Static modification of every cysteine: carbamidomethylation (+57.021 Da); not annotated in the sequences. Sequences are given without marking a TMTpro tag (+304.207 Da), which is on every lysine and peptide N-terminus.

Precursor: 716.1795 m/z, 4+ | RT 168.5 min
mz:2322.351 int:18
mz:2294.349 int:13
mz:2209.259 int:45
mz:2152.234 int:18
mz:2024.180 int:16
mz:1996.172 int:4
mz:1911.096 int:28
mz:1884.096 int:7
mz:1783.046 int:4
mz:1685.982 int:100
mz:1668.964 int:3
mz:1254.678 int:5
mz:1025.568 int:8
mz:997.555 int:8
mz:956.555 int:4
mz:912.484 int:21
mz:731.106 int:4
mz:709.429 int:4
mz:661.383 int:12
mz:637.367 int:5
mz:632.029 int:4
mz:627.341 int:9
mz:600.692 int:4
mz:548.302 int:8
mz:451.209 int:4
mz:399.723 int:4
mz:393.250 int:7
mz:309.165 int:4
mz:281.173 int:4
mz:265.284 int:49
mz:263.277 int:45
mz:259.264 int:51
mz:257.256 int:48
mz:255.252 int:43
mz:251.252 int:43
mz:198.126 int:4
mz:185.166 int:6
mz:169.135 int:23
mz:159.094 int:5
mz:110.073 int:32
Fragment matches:
- 110.073: H immonium
- 399.723: b_4++
- 548.302: b_2
- 627.341: b_8++
- 637.367: PQLQGI internal
- 661.383: b_3
- 912.484: b_5
- 1025.568: b_6
- 1668.964: b_9-NH3
- 1685.982: b_9
- 1783.046: b_10
- 1911.096: b_11
- 1996.172: a_12
- 2024.180: b_12
- 2152.234: b_13
- 2209.259: b_14
- 2294.349: a_15
- 2322.351: b_15
Hits: {"NELHNLLDKPQLQGIPVLVL": "99%"}
Intensity explained: 48%
Backbone bonds with an ion: 13 of 19
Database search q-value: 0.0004
Measured neutral mass: 2860.689 Da
Order not shown by the fragments: N1-E2, L7-D8, P16-L20

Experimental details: The sample was prepared from Cricetulus griseus. Conditions of this sample: run type: fraction series; strain: CHO-K1 GS; material: cells; extract: tryptic peptides, high pH reversed-phase fraction; fraction: fraction 4. The protein sample was treated with trypsin for digestion. Tandem mass spectra were obtained on timsTOF Pro.